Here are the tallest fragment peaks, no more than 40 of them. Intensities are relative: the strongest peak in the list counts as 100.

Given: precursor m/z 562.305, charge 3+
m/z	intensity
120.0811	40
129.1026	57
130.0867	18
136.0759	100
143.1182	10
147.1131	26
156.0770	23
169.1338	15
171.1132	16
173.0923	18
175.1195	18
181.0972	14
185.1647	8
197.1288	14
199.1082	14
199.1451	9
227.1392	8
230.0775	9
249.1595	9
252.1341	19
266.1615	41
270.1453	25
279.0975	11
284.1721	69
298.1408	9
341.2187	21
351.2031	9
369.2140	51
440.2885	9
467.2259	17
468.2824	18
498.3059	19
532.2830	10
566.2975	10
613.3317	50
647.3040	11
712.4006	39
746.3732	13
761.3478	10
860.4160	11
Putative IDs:
1. VPTAVYDNLVDTIHK: near certain, 98%
Modified residues: none
Formula: C76H121N19O24
Organism: Treponema denticola
Order taken from the database: V1-P2, T3-A4, Y6-D7, T12-I13
Marked peaks: 129.1026 is y1-18, 130.0867 is y1-17, 136.0759 is immonium Y, 143.1182 is internal AV-28, 147.1131 is y1, 169.1338 is a2, 171.1132 is internal AV, 173.0923 is internal TA, 181.0972 is internal PT-18, 197.1288 is b2, 199.1082 is internal PT, 230.0775 is internal DN, 252.1341 is internal PTA-18, 266.1615 is y2-18, 270.1453 is internal PTA, 279.0975 is internal YD, 284.1721 is y2, 341.2187 is a4, 351.2031 is b4-18, 369.2140 is b4, 440.2885 is a5, 467.2259 is internal DTIH, 468.2824 is b5, 498.3059 is y4, 613.3317 is y5, 647.3040 is internal PTAVYD, 712.4006 is y6, 746.3732 is b7, 860.4160 is b8

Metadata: Sample species: Treponema denticola ATCC 35405. Sample conditions: strain: ATCC 35405. Digestion: trypsin. Spectra from Q Exactive, fragmentation method HCD.